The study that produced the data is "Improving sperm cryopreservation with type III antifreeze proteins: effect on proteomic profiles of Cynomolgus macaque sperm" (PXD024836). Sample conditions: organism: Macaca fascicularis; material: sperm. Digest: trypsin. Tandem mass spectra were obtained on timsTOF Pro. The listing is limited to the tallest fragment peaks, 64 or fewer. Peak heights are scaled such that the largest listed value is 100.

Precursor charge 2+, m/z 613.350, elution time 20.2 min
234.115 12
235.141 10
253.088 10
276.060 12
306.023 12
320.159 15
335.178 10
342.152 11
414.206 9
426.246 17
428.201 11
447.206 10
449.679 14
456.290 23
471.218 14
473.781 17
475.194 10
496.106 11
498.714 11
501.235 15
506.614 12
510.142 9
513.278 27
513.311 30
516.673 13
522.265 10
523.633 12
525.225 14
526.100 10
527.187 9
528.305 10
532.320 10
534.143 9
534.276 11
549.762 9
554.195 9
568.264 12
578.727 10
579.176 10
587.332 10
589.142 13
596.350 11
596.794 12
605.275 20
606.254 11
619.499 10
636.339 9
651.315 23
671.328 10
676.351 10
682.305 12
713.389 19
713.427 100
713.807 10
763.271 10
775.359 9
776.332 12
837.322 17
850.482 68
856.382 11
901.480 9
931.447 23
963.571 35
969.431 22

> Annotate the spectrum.
y4 (456.290), y5 (513.311), y7 (713.427), y8 (850.482), y9 (963.571), b4 (513.278), b6 (713.389), a2 (235.141)

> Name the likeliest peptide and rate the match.
YVIHTVGPIAR 0.99

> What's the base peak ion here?
The signal at m/z 713.427 is annotated y7: the last 7 residues (TVGPIAR), charge 1+.